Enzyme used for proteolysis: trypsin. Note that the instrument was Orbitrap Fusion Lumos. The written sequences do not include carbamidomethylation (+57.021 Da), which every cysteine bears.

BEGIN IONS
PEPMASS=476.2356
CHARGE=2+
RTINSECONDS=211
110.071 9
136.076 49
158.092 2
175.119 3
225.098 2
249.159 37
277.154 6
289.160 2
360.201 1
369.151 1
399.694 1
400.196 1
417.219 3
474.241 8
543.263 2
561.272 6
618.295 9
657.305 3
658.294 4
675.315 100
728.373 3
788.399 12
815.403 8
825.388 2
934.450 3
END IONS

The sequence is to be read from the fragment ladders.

Precursor: m/z 476.2356; charge: 2+; neutral mass: 950.457 Da.

Here is the y series, read from the C-terminus and starting from water plus a proton (19.018):
y1 175.119: +156.101 = R
y(n) 289.160: +114.041 = tentatively N, or G + G
y(n) 360.201: +71.041 = A
y(n) 417.219: +57.018 = G
y(n) 474.241: +57.022 = G
y(n) 561.272: +87.031 = S
y(n) 618.295: +57.023 = G
y(n) 675.315: +57.020 = G
y(n) 788.399: +113.084 = L/I
Whole peptide (MH+) minus the last y ion: 163.06 = Y

Result: YLGGSGGA{114.041}R, incomplete where a mass is shown. Leu and Ile weigh the same, so both are written L.

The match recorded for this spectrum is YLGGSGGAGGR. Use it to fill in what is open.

- GG: calculated 114.043, observed 114.041
Calculated mass 950.457 Da; observed 950.457 Da.

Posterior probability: 0.99
Explained peaks:
136.076 → imm(Y)
158.092 → y1-NH3
175.119 → y1
249.159 → a2
277.154 → b2
289.160 → y3
360.201 → y4
400.196 → y5-NH3
417.219 → y5
474.241 → y6
543.263 → y7-H2O
561.272 → y7
618.295 → y8
657.305 → y9-H2O
658.294 → y9-NH3
675.315 → y9
788.399 → y10